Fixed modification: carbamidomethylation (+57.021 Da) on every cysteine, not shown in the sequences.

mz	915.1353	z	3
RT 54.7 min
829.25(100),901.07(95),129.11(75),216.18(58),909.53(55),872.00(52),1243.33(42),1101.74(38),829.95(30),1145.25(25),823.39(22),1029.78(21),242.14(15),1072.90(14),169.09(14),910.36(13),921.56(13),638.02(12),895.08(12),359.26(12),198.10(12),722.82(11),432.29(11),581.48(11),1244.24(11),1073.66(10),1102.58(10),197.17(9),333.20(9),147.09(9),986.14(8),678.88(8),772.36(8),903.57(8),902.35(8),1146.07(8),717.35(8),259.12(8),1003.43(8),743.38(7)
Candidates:
  (carb)-SKPVSGSSEVAQVGIISANGDREVGEK | 0.70
Assigned peaks:
829.25(100) [y25+++],901.07(95) [n/a],129.11(75) [y1-H2O],216.18(58) [n/a],909.53(55) [p-H2O+++],872.00(52) [y17++ or y26+++],1243.33(42) [y25++],1101.74(38) [y22++],829.95(30) [n/a],1145.25(25) [y23++],823.39(22) [n/a],1029.78(21) [y20++],242.14(15) [b2-NH3],1072.90(14) [y21++],169.09(14) [n/a],910.36(13) [n/a],921.56(13) [y18++],638.02(12) [y12++],895.08(12) [n/a],359.26(12) [y6++],198.10(12) [n/a],722.82(11) [y14++],432.29(11) [y4],581.48(11) [y11++ or b6-H2O],1244.24(11) [n/a],1073.66(10) [n/a],1102.58(10) [n/a],197.17(9) [n/a],333.20(9) [y3],147.09(9) [y1],986.14(8) [y19++],678.88(8) [b14++],772.36(8) [y15++],903.57(8) [n/a],902.35(8) [b9],1146.07(8) [n/a],717.35(8) [y6],259.12(8) [n/a],1003.43(8) [y9],743.38(7) [n/a]

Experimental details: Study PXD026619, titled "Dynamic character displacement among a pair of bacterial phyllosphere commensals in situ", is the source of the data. The study covers Rhizobium sp. Leaf68 and Sphingomonas sp. Leaf257. The digestion used trypsin. Measured on Orbitrap Fusion (HCD). Expect fragment mass errors of up to 0.5 m/z.